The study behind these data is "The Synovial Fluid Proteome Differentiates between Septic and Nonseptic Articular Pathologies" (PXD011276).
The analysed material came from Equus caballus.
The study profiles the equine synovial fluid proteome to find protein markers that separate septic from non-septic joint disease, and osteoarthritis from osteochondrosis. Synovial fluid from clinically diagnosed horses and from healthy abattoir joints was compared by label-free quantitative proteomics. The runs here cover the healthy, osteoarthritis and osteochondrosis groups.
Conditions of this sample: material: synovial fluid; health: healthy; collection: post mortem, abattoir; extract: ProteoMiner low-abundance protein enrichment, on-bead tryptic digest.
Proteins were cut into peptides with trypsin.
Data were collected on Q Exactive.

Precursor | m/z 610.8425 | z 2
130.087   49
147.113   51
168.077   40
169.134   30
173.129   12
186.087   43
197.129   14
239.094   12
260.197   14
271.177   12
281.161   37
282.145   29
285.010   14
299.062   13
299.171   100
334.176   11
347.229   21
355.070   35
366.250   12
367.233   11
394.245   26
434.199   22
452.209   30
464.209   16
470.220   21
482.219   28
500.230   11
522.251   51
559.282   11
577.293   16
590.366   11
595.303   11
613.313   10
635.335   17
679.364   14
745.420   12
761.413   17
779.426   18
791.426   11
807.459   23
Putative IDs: {"QGLLPVLESLK + an aluminium ion in place of three protons (+23.958 Da) (site open)": 0.90}
Precursor neutral mass: 1219.670 Da
Fragment matches: 147.11 y1; 260.20 y2; 347.23 y3; 500.23 y4; 613.31 y5; 186.09 b2; 299.17 b3; 130.09 y1-NH3; 482.22 y4-H2O; 595.30 y5-H2O; 791.43 y7-H2O; 168.08 b2-H2O; 281.16 b3-H2O; 282.15 b3-NH3; 394.25 b4-H2O; 590.37 b6-H2O; 271.18 a3; 169.13 int. PV-CO; 197.13 int. PV